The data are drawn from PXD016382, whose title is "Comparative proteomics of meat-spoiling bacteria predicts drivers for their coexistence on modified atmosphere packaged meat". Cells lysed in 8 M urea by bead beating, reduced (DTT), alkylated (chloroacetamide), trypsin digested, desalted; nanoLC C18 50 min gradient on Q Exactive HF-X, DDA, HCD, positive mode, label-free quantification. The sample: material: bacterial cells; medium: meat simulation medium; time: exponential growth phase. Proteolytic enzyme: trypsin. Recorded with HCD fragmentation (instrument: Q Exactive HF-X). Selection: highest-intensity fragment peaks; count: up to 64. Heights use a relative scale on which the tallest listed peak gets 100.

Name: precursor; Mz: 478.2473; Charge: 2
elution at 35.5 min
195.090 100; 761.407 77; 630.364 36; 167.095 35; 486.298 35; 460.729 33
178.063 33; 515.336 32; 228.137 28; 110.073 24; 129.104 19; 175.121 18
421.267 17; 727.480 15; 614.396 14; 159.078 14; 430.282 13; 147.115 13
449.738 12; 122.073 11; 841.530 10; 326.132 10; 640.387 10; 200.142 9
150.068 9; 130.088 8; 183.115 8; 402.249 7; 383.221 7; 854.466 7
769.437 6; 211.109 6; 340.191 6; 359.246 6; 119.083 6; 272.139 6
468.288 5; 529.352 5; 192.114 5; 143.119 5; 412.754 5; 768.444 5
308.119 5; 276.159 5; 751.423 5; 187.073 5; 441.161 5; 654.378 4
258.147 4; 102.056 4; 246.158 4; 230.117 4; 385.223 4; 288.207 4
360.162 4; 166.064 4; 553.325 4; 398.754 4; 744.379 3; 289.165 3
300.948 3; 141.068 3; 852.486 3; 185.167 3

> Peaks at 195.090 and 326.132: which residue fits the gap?
The distance between the peaks is 131.042, which fits the residue mass of methionine (M), 131.040.

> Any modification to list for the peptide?
Modifications to report: none.

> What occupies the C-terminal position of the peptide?
Arginine, i.e. R.

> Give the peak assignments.
ion	m/z
y1	175.121
y2	289.165
y3	402.249
y4	515.336
y5	630.364
y6	761.407
y7^2+	449.738
b2	195.090
b3	326.132
b4	441.161
y2-NH3	272.139
y3-NH3	385.223
y6-NH3	744.379
b3-H2O	308.119
a2	167.095
int LN-CO	200.142
int LN	228.137
int MDL	360.162
imm(H)	110.073

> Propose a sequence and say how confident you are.
GHMDLLNR 0.99

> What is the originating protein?
histidine kinase (KII88_01640, A0AB35FX45, Leuconostoc gelidum), residues 155 to 162 (other genes whose proteins hold it: 1).

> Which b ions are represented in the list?
b2, b3 and b4.